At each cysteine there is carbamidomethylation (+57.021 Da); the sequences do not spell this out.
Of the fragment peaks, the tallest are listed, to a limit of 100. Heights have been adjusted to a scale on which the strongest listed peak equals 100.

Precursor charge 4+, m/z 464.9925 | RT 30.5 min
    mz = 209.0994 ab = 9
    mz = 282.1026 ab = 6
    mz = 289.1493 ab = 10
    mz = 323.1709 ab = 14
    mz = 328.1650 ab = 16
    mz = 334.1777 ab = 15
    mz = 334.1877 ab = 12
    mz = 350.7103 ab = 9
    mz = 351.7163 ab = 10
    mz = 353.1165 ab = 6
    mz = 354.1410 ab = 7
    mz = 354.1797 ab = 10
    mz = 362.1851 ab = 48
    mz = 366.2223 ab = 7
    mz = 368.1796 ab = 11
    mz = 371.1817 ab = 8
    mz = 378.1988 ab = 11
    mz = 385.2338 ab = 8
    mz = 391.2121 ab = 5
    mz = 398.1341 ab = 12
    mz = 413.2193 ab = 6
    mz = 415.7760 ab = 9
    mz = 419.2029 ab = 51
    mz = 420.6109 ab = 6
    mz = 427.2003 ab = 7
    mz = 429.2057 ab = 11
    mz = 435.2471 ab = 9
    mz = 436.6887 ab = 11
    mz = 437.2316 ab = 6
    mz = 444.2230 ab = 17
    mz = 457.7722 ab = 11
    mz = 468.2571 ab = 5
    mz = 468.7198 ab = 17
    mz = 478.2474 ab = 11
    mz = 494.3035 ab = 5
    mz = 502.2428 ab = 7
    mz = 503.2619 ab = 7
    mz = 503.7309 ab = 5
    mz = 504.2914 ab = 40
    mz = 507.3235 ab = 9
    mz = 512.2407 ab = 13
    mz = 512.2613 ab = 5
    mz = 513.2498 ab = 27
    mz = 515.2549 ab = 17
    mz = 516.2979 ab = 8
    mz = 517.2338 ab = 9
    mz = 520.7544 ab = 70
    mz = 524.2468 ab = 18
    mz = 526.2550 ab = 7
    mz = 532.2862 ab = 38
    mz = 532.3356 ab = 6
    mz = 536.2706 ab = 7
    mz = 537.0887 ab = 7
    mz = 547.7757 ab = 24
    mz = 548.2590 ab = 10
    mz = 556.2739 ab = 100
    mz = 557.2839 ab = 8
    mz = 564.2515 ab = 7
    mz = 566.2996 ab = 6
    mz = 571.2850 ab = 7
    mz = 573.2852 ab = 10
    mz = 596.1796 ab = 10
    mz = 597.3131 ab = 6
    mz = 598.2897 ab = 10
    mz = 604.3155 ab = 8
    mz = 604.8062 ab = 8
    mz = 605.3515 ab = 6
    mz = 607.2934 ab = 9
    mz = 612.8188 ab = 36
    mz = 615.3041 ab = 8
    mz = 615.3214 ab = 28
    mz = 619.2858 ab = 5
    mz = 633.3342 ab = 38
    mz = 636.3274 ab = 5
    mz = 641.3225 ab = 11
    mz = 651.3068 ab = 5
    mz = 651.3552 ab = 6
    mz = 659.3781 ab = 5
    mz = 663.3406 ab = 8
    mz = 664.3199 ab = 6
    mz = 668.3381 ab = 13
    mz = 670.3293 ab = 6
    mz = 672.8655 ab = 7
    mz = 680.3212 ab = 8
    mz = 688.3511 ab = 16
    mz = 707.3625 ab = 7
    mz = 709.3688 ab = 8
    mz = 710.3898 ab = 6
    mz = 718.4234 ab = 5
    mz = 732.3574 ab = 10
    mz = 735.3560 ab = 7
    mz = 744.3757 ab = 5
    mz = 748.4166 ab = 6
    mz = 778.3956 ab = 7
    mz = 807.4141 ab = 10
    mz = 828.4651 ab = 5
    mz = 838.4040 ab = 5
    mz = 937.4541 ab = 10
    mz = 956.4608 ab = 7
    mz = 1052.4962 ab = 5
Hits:
#1 [Gln->pyro-Glu]-QLHGLTIASERPGHAMR, 0.99
Elemental formula: C79H129N27O23S; Matched intensity: 42%; Cleavages seen: 6 of 16; Source protein: aldehyde dehydrogenase (NAD(+)) (CCNA_01274, A0A0H3C7Q9); Precursor neutral mass: 1855.941 Da
Interpreted peaks: 556.2739 = y10++ | 520.7544 = y9++ | 419.2029 = b4 | 362.1851 = b3 | 504.2914 = a5 | 633.3342 = b6 | 532.2862 = b5 | 612.8188 = y11++ | 615.3214 = b6-H2O | 515.2549 = b5-NH3 | 468.7198 = y8-NH3++ | 512.2407 = y9-NH3++ | 334.1877 = a3 | 371.1817 = y10+++ | 663.3406 = y12++ | 651.3068 = y6-NH3

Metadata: The specimen is from Caulobacter vibrioides NA1000. Sample conditions: strain: NA1000; material: whole cells. Cleavage enzyme: trypsin. Instrument of acquisition: timsTOF Pro.